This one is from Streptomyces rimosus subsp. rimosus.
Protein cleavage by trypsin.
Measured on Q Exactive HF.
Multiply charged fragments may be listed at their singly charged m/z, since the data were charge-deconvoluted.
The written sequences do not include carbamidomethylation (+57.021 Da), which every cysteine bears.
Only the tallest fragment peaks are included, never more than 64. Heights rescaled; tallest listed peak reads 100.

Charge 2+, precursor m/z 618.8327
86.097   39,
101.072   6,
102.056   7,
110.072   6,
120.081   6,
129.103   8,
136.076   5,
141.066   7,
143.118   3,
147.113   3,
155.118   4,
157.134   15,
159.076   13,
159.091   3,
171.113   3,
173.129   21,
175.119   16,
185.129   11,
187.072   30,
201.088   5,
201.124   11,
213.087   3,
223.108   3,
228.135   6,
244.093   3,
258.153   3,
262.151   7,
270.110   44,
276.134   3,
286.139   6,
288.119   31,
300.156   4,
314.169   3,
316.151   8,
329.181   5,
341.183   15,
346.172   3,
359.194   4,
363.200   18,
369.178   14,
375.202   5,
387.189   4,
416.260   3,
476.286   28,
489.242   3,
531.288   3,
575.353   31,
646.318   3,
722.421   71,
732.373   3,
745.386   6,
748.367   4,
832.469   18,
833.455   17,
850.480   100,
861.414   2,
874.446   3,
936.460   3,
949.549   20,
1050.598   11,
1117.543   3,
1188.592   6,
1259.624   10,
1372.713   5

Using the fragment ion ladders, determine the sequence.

The precursor at m/z 618.8327 with charge 2+ has a neutral mass of 1235.651 Da.

y-ion ladder, read starting at the C-terminus, from H2O plus a proton (19.018):
y1 175.119: +156.101 = R
y2 262.151: +87.032 = S
y3 363.200: +101.049 = T
y4 476.286: +113.086 = L/I
y5 575.353: +99.067 = V
y6 722.421: +147.068 = F
y7 850.480: +128.059 = Q
y8 949.549: +99.069 = V
y9 1050.598: +101.049 = T
From: last y ion; to: whole peptide (MH+); difference: 186.06 = possibly W, or A + D, or E + G (order not shown)

b series, read from the N-terminus, beginning at a proton (1.007):
b? 187.072: +186.065 = possibly W, or A + D, or E + G (order not shown)
b? 288.119: +101.047 = T
b? 387.189: +99.070 = V

What the steps support is <gap 186.065>TVQFVLTSR; they leave the rest open. L is written for L/I.

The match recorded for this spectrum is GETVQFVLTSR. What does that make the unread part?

Gap 186.065 -> GE (186.064)
The peptide's calculated mass is 1235.651 Da.

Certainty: 99%
Fragment annotation: imm(L/I) 86.097; imm(Q) 101.072; imm(E) 102.056; imm(F) 120.081; a2 159.076; internal-TV-CO 173.129; y1 175.119; b2 187.072; internal-TV 201.124; internal-VQ 228.135; y2 262.151; b3-H2O 270.110; internal-QF 276.134; b3 288.119; internal-TVQ 329.181; y3-NH3 346.172; a4 359.194; y3 363.200; b4-H2O 369.178; internal-VQF 375.202; b4 387.189; y4 476.286; y5 575.353; y6 722.421; y7-H2O 832.469; y7-NH3 833.455; y7 850.480; y8 949.549; y9 1050.598